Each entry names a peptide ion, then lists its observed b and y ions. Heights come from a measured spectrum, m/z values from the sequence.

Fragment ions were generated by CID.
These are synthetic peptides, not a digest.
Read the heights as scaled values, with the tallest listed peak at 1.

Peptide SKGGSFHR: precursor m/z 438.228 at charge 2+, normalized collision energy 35
660.321 ... 1.000 (y6)
216.134 ... 0.188 (b2)
394.712 ... 0.081 (y7²⁺)
701.337 ... 0.078 (b7)
603.300 ... 0.078 (y5)
175.119 ... 0.076 (y1)
459.246 ... 0.049 (y3)
302.154 ... 0.033 (y5²⁺)
546.278 ... 0.033 (y4)
312.178 ... 0.033 (y2)
330.664 ... 0.029 (y6²⁺)
564.278 ... 0.015 (b6)
273.156 ... 0.013 (b3)
417.209 ... 0.009 (b5)
788.416 ... 0.009 (y7)
351.172 ... 0.007 (b7²⁺)
209.108 ... 0.003 (b5²⁺)

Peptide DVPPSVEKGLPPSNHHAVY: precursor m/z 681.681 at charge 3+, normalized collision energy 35
914.971 ... 1.000 (y17²⁺)
866.444 ... 0.323 (y16²⁺)
511.779 ... 0.166 (b10²⁺)
511.246 ... 0.150 (y9²⁺)
1022.552 ... 0.101 (b10)
931.481 ... 0.074 (b18²⁺)
1021.485 ... 0.052 (y9)
660.346 ... 0.043 (y12²⁺)
774.402 ... 0.037 (y14²⁺)
567.788 ... 0.035 (y10²⁺)
924.432 ... 0.030 (y8)
827.379 ... 0.029 (y7)
560.306 ... 0.023 (b11²⁺)
215.103 ... 0.022 (b2)
596.299 ... 0.021 (y11²⁺)
595.309 ... 0.020 (b6)
817.918 ... 0.019 (y15²⁺)
652.348 ... 0.019 (b13²⁺)
724.868 ... 0.019 (y13²⁺)
352.187 ... 0.018 (y3)
881.947 ... 0.017 (b17²⁺)
608.832 ... 0.016 (b12²⁺)
909.468 ... 0.015 (b9)
312.155 ... 0.014 (b3)
281.150 ... 0.014 (y2)
724.351 ... 0.014 (b7)
626.305 ... 0.013 (y5)
489.246 ... 0.013 (y4)
964.505 ... 0.012 (y18²⁺)
740.347 ... 0.009 (y6)
846.429 ... 0.009 (b16²⁺)
852.446 ... 0.006 (b8)
455.237 ... 0.006 (b9²⁺)
426.727 ... 0.004 (b8²⁺)
409.208 ... 0.004 (b4)
414.193 ... 0.004 (y7²⁺)
709.370 ... 0.004 (b14²⁺)
496.240 ... 0.004 (b5)
1119.604 ... 0.003 (b11)
245.126 ... 0.002 (y4²⁺)
1191.591 ... 0.002 (y11)
1134.569 ... 0.001 (y10)
1319.686 ... 0.001 (y12)
1216.657 ... 0.001 (b12)

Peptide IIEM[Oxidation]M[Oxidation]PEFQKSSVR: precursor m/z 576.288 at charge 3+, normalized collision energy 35
750.845 ... 1.000 (y12²⁺)
539.288 ... 0.160 (y9²⁺)
686.323 ... 0.137 (y11²⁺)
807.387 ... 0.109 (y13²⁺)
227.175 ... 0.076 (b2)
612.806 ... 0.060 (y10²⁺)
426.240 ... 0.021 (y7²⁺)
448.251 ... 0.016 (y4)
650.289 ... 0.015 (b5)
503.253 ... 0.012 (b4)
876.384 ... 0.010 (b7)
356.218 ... 0.010 (b3)
704.405 ... 0.006 (y6)
980.516 ... 0.005 (y8)
352.706 ... 0.004 (y6²⁺)
1077.569 ... 0.003 (y9)
851.473 ... 0.003 (y7)
288.677 ... 0.003 (y5²⁺)
1151.511 ... 0.003 (b9)
361.219 ... 0.002 (y3)
175.119 ... 0.002 (y1)
1023.453 ... 0.002 (b8)
683.823 ... 0.001 (b11²⁺)
224.629 ... 0.001 (y4²⁺)
747.342 ... 0.001 (b6)
274.187 ... 0.001 (y2)
640.307 ... 0.001 (b10²⁺)
1224.604 ... 0.001 (y10)
727.339 ... 0.001 (b12²⁺)
181.113 ... 0.001 (y3²⁺)

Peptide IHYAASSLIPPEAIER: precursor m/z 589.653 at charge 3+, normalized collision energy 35
406.219 ... 1.000 (y7²⁺)
811.431 ... 0.692 (y7)
478.764 ... 0.609 (b9²⁺)
956.520 ... 0.332 (b9)
843.436 ... 0.257 (b8)
422.222 ... 0.137 (b8²⁺)
714.378 ... 0.040 (y6)
527.290 ... 0.040 (b10²⁺)
462.761 ... 0.033 (y8²⁺)
730.352 ... 0.015 (b7)
924.515 ... 0.014 (y8)
357.693 ... 0.013 (y6²⁺)
562.819 ... 0.009 (y10²⁺)
556.288 ... 0.005 (b5)
675.856 ... 0.005 (b13²⁺)
519.303 ... 0.004 (y9²⁺)
606.335 ... 0.004 (y11²⁺)
488.283 ... 0.003 (y4)
617.325 ... 0.003 (y5)
643.320 ... 0.003 (b6)
365.680 ... 0.003 (b7²⁺)
251.150 ... 0.002 (b2)
732.398 ... 0.002 (b14²⁺)
677.372 ... 0.002 (y13²⁺)
758.904 ... 0.002 (y14²⁺)
417.246 ... 0.002 (y3)
322.164 ... 0.001 (b6²⁺)
175.119 ... 0.001 (y1)
796.920 ... 0.001 (b15²⁺)
640.338 ... 0.001 (b12²⁺)
414.214 ... 0.001 (b3)
304.162 ... 0.001 (y2)
827.433 ... 0.001 (y15²⁺)
309.166 ... 0.001 (y5²⁺)
485.251 ... 0.001 (b4)
207.610 ... 0.001 (b3²⁺)
243.129 ... 0.001 (b4²⁺)
209.126 ... 0.001 (y3²⁺)

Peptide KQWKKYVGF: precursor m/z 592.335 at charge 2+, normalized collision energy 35
481.285 ... 1.000 (b7²⁺)
528.287 ... 0.955 (y8²⁺)
509.795 ... 0.729 (b8²⁺)
927.509 ... 0.722 (y7)
571.335 ... 0.369 (b4)
613.334 ... 0.297 (y5)
741.429 ... 0.234 (y6)
1055.567 ... 0.197 (y8)
699.430 ... 0.171 (b5)
862.493 ... 0.112 (b6)
443.240 ... 0.109 (b3)
961.562 ... 0.100 (b7)
485.239 ... 0.093 (y4)
464.258 ... 0.091 (y7²⁺)
223.108 ... 0.074 (y2)
322.176 ... 0.067 (y3)
257.161 ... 0.060 (b2)
1018.583 ... 0.046 (b8)
350.219 ... 0.018 (b5²⁺)
166.086 ... 0.008 (y1)
286.171 ... 0.005 (b4²⁺)
307.171 ... 0.004 (y5²⁺)

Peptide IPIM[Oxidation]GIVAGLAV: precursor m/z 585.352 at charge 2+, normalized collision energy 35
981.580 ... 1.000 (b10)
529.334 ... 0.279 (y6)
641.369 ... 0.237 (b6)
189.123 ... 0.234 (y2)
868.496 ... 0.217 (b9)
1052.617 ... 0.198 (b11)
740.438 ... 0.154 (b7)
471.264 ... 0.125 (b4)
359.229 ... 0.108 (y4)
430.266 ... 0.099 (y5)
302.207 ... 0.098 (y3)
528.285 ... 0.087 (b5)
811.475 ... 0.082 (b8)
642.419 ... 0.041 (y7)
324.228 ... 0.038 (b3)
846.475 ... 0.032 (y9)
699.440 ... 0.021 (y8)
211.144 ... 0.010 (b2)

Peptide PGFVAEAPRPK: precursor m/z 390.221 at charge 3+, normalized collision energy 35
497.319 ... 1.000 (y4)
284.682 ... 0.919 (y5²⁺)
601.298 ... 0.619 (b6)
536.301 ... 0.448 (y10²⁺)
249.163 ... 0.371 (y4²⁺)
472.255 ... 0.240 (b5)
507.790 ... 0.237 (y9²⁺)
568.357 ... 0.218 (y5)
401.218 ... 0.170 (b4)
434.256 ... 0.118 (y8²⁺)
302.150 ... 0.080 (b3)
697.399 ... 0.078 (y6)
155.081 ... 0.061 (b2)
768.436 ... 0.057 (y7)
463.248 ... 0.045 (b9²⁺)
672.335 ... 0.040 (b7)
244.166 ... 0.036 (y2)
349.203 ... 0.036 (y6²⁺)
400.267 ... 0.033 (y3)
769.388 ... 0.021 (b8)
147.113 ... 0.009 (y1)
867.505 ... 0.005 (y8)
925.489 ... 0.001 (b9)
384.722 ... 0.001 (y7²⁺)

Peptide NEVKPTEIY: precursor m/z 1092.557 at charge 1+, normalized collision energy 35
911.483 ... 1.000 (b8)
849.472 ... 0.536 (y7)
622.308 ... 0.512 (y5)
750.403 ... 0.464 (y6)
798.399 ... 0.287 (b7)
343.161 ... 0.261 (b3)
669.357 ... 0.067 (b6)
471.256 ... 0.024 (b4)
978.514 ... 0.020 (y8)
568.309 ... 0.005 (b5)
525.255 ... 0.005 (y4)

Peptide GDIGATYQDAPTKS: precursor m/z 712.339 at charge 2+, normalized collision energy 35
992.432 ... 1.000 (b10)
432.245 ... 0.939 (y4)
1010.479 ... 0.448 (y9)
626.314 ... 0.332 (y12²⁺)
909.431 ... 0.320 (y8)
1138.537 ... 0.291 (y11)
659.817 ... 0.285 (b13²⁺)
414.198 ... 0.255 (b5)
503.282 ... 0.210 (y5)
618.309 ... 0.204 (y6)
1190.532 ... 0.194 (b12)
746.368 ... 0.188 (y7)
921.395 ... 0.185 (b9)
515.246 ... 0.168 (b6)
678.309 ... 0.150 (b7)
806.368 ... 0.131 (b8)
1081.516 ... 0.101 (y10)
234.145 ... 0.051 (y2)
569.772 ... 0.044 (y11²⁺)
683.828 ... 0.036 (y13²⁺)
343.161 ... 0.033 (b4)
335.193 ... 0.028 (y3)
1089.485 ... 0.025 (b11)
286.140 ... 0.020 (b3)
505.743 ... 0.014 (y9²⁺)
541.262 ... 0.007 (y10²⁺)
1251.622 ... 0.006 (y12)
455.219 ... 0.003 (y8²⁺)
1318.627 ... 0.001 (b13)

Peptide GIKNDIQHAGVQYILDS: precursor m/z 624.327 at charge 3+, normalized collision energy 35
825.952 ... 1.000 (b15²⁺)
769.410 ... 0.950 (b14²⁺)
769.420 ... 0.950 (b7)
883.465 ... 0.307 (b16²⁺)
712.868 ... 0.194 (b13²⁺)
631.336 ... 0.054 (b12²⁺)
221.077 ... 0.046 (y2)
567.307 ... 0.039 (b11²⁺)
334.161 ... 0.038 (y3)
610.308 ... 0.020 (y5)
447.245 ... 0.016 (y4)
489.262 ... 0.016 (b9²⁺)
453.743 ... 0.011 (b8²⁺)
738.367 ... 0.008 (y6)
528.278 ... 0.006 (b5)
672.351 ... 0.006 (y12²⁺)
615.809 ... 0.005 (y11²⁺)
641.362 ... 0.005 (b6)
850.934 ... 0.005 (y15²⁺)
906.479 ... 0.005 (b8)
517.773 ... 0.004 (b10²⁺)
385.214 ... 0.004 (b7²⁺)
907.476 ... 0.003 (y16²⁺)
837.435 ... 0.002 (y7)
894.457 ... 0.002 (y8)
1133.606 ... 0.002 (b11)
413.251 ... 0.002 (b4)
977.516 ... 0.001 (b9)
299.208 ... 0.001 (b3)
1102.553 ... 0.001 (y10)
965.494 ... 0.001 (y9)
729.865 ... 0.001 (y13²⁺)
321.184 ... 0.001 (b6²⁺)
207.129 ... 0.001 (b4²⁺)
1034.538 ... 0.001 (b10)
1261.665 ... 0.001 (b12)

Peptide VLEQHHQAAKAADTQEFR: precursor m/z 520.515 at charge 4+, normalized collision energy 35
622.966 ... 1.000 (y16³⁺)
660.661 ... 0.616 (y17³⁺)
467.241 ... 0.144 (b13³⁺)
322.187 ... 0.119 (y2)
491.580 ... 0.102 (y13³⁺)
586.624 ... 0.089 (b16³⁺)
680.336 ... 0.077 (y5)
213.160 ... 0.062 (b2)
451.230 ... 0.060 (y3)
537.266 ... 0.060 (y14³⁺)
604.307 ... 0.043 (y11²⁺)
500.923 ... 0.042 (b14³⁺)
579.289 ... 0.038 (y4)
736.866 ... 0.036 (y13²⁺)
700.357 ... 0.035 (b13²⁺)
668.336 ... 0.032 (y12²⁺)
805.395 ... 0.031 (y14²⁺)
571.807 ... 0.029 (b10²⁺)
436.722 ... 0.028 (b7²⁺)
568.788 ... 0.024 (y10²⁺)
795.363 ... 0.023 (y6)
866.400 ... 0.023 (y7)
937.437 ... 0.022 (y8)
472.241 ... 0.022 (b8²⁺)
372.693 ... 0.021 (b6²⁺)
543.609 ... 0.021 (b15³⁺)
507.759 ... 0.019 (b9²⁺)
607.320 ... 0.019 (b5)
607.325 ... 0.019 (b11²⁺)
744.379 ... 0.017 (b6)
642.844 ... 0.016 (b12²⁺)
814.911 ... 0.014 (b15²⁺)
750.881 ... 0.014 (b14²⁺)
533.270 ... 0.013 (y9²⁺)
340.672 ... 0.012 (y5²⁺)
428.898 ... 0.012 (b12³⁺)
175.119 ... 0.012 (y1)
635.646 ... 0.011 (b17³⁺)
469.222 ... 0.011 (y8²⁺)
445.893 ... 0.010 (y12³⁺)
342.202 ... 0.009 (b3)
405.219 ... 0.008 (b11³⁺)
381.540 ... 0.007 (b10³⁺)
470.261 ... 0.007 (b4)
403.207 ... 0.006 (y11³⁺)
869.424 ... 0.005 (y15²⁺)
398.185 ... 0.004 (y6²⁺)
290.148 ... 0.004 (y4²⁺)
879.432 ... 0.003 (b16²⁺)
226.119 ... 0.003 (y3²⁺)
379.528 ... 0.003 (y10³⁺)
304.164 ... 0.003 (b5²⁺)
943.474 ... 0.003 (b8)
248.798 ... 0.003 (b6³⁺)
315.163 ... 0.003 (b8³⁺)
1014.512 ... 0.002 (b9)
872.437 ... 0.002 (b7)
1065.532 ... 0.002 (y9)
1207.607 ... 0.001 (y11)
990.488 ... 0.001 (y17²⁺)
161.597 ... 0.001 (y2²⁺)
1142.607 ... 0.001 (b10)

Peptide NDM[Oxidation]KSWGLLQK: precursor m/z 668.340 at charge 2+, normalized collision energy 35
553.805 ... 1.000 (y9²⁺)
831.472 ... 0.429 (y7)
558.361 ... 0.227 (y5)
744.440 ... 0.216 (y6)
611.318 ... 0.173 (y10²⁺)
377.113 ... 0.153 (b3)
959.567 ... 0.141 (y8)
388.255 ... 0.110 (y3)
1061.508 ... 0.103 (b9)
948.424 ... 0.092 (b8)
1189.567 ... 0.084 (b10)
778.319 ... 0.070 (b6)
501.340 ... 0.063 (y4)
592.240 ... 0.053 (b5)
275.171 ... 0.047 (y2)
505.208 ... 0.046 (b4)
1106.603 ... 0.034 (y9)
595.287 ... 0.032 (b10²⁺)
480.287 ... 0.026 (y8²⁺)
835.340 ... 0.025 (b7)
531.258 ... 0.025 (b9²⁺)
230.077 ... 0.022 (b2)
474.716 ... 0.007 (b8²⁺)
418.174 ... 0.004 (b7²⁺)